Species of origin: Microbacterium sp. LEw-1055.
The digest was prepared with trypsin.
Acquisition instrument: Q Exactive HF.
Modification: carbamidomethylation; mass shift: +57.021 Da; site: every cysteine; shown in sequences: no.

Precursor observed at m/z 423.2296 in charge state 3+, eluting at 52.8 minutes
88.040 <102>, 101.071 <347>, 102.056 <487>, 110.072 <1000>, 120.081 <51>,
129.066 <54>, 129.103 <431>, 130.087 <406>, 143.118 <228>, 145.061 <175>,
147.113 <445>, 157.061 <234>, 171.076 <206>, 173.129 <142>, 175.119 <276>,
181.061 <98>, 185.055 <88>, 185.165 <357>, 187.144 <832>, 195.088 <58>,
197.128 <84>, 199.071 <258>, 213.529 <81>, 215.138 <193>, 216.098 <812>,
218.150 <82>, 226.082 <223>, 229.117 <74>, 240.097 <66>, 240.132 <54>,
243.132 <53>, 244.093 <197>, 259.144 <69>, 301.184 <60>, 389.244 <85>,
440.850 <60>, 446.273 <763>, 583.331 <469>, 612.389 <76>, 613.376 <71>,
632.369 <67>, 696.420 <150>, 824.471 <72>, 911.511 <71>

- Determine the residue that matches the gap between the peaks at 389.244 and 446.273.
  Measured gap 57.029 versus residue mass 57.021: a match to glycine (G).

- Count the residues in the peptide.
  It contains 12 residues.

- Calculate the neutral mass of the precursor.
  1266.667 Da, which is the difference m/z − 1.00728 multiplied by 3.

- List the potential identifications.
  NELSGALHGLTR
Chance of being right: 0.99

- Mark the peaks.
  175.119 (y1 +R), 389.244 (y3 +LT), 446.273 (y4 +G), 583.331 (y5 +H), 696.420 (y6 +L), 824.471 (y8 +GA), 911.511 (y9 +S), 244.093 (b2 +NE), 259.144 (y2-17), 226.082 (b2-18), 216.098 (a2), 101.071 (internal GA-28), 129.066 (internal GA), 145.061 (internal SG), 187.144 (internal LT-28), 195.088 (internal HG), 197.128 (internal LT-18), 215.138 (internal LT), 243.132 (internal EL), 102.056 (imm. E), 110.072 (imm. H)

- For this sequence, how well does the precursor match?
  Calculated m/z 423.2300 implies an error of -0.8 ppm.

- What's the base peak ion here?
  m/z 110.072 is due to imm. H, that is, the immonium ion of histidine.